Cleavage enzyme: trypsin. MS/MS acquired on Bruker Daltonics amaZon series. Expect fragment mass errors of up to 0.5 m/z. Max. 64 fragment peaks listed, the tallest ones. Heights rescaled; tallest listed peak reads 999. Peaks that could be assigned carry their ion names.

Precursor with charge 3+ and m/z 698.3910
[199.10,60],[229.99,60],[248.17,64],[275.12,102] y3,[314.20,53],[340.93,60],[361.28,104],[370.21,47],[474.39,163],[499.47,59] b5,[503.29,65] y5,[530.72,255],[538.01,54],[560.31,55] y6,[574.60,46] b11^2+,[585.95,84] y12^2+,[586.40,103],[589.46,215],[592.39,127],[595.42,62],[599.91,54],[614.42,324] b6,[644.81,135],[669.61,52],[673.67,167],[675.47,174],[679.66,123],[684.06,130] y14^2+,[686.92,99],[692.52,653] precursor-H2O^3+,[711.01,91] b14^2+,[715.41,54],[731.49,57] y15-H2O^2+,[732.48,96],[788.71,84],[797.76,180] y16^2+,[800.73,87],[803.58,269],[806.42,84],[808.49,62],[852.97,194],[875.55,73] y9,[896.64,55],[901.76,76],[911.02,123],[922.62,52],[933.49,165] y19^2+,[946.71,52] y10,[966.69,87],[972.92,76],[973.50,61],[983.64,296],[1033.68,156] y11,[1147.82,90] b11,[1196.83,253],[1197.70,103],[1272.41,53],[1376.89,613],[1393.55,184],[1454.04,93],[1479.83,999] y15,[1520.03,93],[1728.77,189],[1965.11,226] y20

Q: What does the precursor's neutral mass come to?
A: Neutral mass = 3 × (m/z − 1.00728) = 2092.151 Da.

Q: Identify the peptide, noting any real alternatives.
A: KVASIDIPVHSASDLGIDAGK - firm, 99%

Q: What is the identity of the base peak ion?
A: The ion at m/z 1479.83 is y15, corresponding to the last 15 residues (IPVHSASDLGIDAGK), charge 1+.

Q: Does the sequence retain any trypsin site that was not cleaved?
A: 1 skipped, after K1.

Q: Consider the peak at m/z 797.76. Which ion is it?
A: m/z 797.76 is y16^2+: the last 16 residues (DIPVHSASDLGIDAGK), charge 2+.

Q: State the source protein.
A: Electron transfer flavoprotein, subunit beta (etfB1, A0A975B9Z9), residues 196 to 216.